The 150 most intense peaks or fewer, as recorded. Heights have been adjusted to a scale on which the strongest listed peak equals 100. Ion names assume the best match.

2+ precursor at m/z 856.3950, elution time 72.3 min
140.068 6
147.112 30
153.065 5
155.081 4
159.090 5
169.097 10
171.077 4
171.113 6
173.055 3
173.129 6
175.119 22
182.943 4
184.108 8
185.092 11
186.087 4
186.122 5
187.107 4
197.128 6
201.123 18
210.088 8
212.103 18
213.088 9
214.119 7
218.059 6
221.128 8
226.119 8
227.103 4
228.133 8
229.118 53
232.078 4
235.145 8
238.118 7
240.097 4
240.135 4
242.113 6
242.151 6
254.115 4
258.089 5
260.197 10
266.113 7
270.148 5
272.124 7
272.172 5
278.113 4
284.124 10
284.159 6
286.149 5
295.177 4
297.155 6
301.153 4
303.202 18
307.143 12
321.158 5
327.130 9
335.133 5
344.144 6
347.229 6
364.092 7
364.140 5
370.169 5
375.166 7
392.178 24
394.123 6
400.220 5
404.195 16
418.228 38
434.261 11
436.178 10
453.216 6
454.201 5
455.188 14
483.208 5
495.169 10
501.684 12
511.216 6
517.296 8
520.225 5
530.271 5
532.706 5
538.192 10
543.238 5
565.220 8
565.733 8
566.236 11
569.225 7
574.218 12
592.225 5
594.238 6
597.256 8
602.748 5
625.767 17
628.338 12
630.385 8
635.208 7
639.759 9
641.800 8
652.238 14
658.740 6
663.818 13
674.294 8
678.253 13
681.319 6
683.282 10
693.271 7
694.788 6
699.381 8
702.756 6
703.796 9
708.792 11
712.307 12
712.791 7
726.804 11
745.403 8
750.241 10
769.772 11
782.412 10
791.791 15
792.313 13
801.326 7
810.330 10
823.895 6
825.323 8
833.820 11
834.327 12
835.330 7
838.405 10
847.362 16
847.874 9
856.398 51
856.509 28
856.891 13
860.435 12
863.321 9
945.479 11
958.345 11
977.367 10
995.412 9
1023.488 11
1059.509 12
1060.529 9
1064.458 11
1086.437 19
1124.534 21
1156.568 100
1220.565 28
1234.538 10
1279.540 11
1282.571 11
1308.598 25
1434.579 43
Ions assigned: 147.11 -> y1 | 260.20 -> y2 | 347.23 -> y3 | 434.26 -> y4 | 663.82 -> y12 2+ | 173.06 -> b2 | 272.12 -> b3 | 597.26 -> b6 | 750.24 -> b7 | 863.32 -> b8 | 977.37 -> b9 | 630.39 -> y6-H2O | 1308.60 -> y12-H2O | 254.12 -> b3-H2O | 1434.58 -> b14-H2O | 835.33 -> a8 | 847.87 -> p-NH3 2+ | 856.40 -> p 2+
Putative IDs:
#1 GDVNPNDINSTISSIK with a calcium ion in place of two protons (+37.947 Da) (unlocalised): 90%
Observed mass: 1710.775 Da

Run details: Sample details: organism: Cuerna striata; material: spermatostyles (pooled from several males); extract: SDS-PAGE gel slice, in-gel tryptic digest; fraction: gel slice 3. Digest: trypsin. The mass spectrometer used for acquisition was Orbitrap Fusion Lumos.